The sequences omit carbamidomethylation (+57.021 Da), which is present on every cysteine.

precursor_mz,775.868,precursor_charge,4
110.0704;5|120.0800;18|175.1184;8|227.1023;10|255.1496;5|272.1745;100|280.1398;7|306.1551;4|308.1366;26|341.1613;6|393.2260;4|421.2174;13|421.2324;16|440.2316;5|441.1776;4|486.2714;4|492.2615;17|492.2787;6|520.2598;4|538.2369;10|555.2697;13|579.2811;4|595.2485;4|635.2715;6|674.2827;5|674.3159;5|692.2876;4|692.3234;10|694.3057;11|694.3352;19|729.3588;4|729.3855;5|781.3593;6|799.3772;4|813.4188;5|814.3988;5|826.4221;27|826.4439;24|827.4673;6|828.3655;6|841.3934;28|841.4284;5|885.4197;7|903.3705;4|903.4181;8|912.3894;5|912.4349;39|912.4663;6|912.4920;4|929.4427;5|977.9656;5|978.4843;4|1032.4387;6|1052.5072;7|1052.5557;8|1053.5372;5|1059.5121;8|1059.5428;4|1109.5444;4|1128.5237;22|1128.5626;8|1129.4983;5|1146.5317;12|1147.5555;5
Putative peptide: (ac)-AGHLASDFAFSPPPGGGGDGPGGPEPGWVDPR (high)
Molecular formula: C139H194N38O44; Protein: POU domain, class 5, transcription factor 1 (POU5F1, Q01860); Position in protein: 2-33; Order not fixed by the main ion series: A1-H3, P13-G22, P24-E25, G27-W28, V29-D30
Assignments: 110.0704 H immonium; 120.0800 F immonium; 175.1184 y1; 227.1023 internal-PE; 255.1496 y2-NH3; 272.1745 y2; 280.1398 a3; 308.1366 b3; 341.1613 internal-PGW; 393.2260 a4; 421.2174 b4; 440.2316 internal-PGWV; 441.1776 internal-PGGGGD; 486.2714 y4; 492.2615 b5; 555.2697 y10++; 579.2811 b6; 694.3057 b7; 729.3588 y6; 826.4221 y7; 841.3934 b8; 912.4349 b9; 929.4427 y20++; 977.9656 y21++; 1052.5072 y9; 1059.5121 b10; 1109.5444 y10; 1128.5237 b11-H2O; 1146.5317 b11

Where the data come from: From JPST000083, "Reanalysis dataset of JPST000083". Taxon: Homo sapiens. Recorded for this sample: strain: 414C2 induced pluripotent stem cell line; material: cells. Cleaved with trypsin. The data come from TripleTOF 5600.